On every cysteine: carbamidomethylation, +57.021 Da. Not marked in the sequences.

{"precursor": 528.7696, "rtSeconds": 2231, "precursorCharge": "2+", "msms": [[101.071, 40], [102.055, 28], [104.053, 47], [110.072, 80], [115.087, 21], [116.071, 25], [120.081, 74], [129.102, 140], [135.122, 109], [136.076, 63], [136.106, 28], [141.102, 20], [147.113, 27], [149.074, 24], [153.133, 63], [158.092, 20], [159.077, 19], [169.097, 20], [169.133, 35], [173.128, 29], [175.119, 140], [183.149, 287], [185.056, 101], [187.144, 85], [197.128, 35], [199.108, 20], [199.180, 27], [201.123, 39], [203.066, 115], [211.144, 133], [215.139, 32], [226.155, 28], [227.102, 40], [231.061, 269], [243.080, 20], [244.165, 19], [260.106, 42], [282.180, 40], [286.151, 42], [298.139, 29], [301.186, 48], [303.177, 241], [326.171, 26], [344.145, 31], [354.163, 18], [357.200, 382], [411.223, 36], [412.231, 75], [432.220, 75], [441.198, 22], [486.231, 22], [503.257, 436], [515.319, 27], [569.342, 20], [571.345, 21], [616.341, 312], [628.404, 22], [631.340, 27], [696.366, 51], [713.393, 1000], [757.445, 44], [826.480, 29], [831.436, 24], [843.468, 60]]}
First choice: DDLPLAEQR (high, 99%)
PTMs: none | Formula: C44H73N13O17 | Matched intensity: 69% | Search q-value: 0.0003 | Cleavage: one end was not made by the enzyme | Residues whose order the peaks leave open: none
Ion assignments:
175.119	y1
303.177	y2
432.220	y3
503.257	y4
616.341	y5
713.393	y6
357.200	y6(2+)
826.480	y7
231.061	b2
344.145	b3
441.198	b4
158.092	y1-17
286.151	y2-17
486.231	y4-17
696.366	y6-17
203.066	a2
183.149	int. LP-28
211.144	int. LP
282.180	int. PLA
326.171	int. DLP
411.223	int. PLAE
101.071	immonium Q
102.055	immonium E

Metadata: The sample comes from Mus musculus. Recorded for this sample: treatment: pulsed SILAC heavy lysine diet. Proteins were proteolysed with trypsin. Fragmentation method: HCD.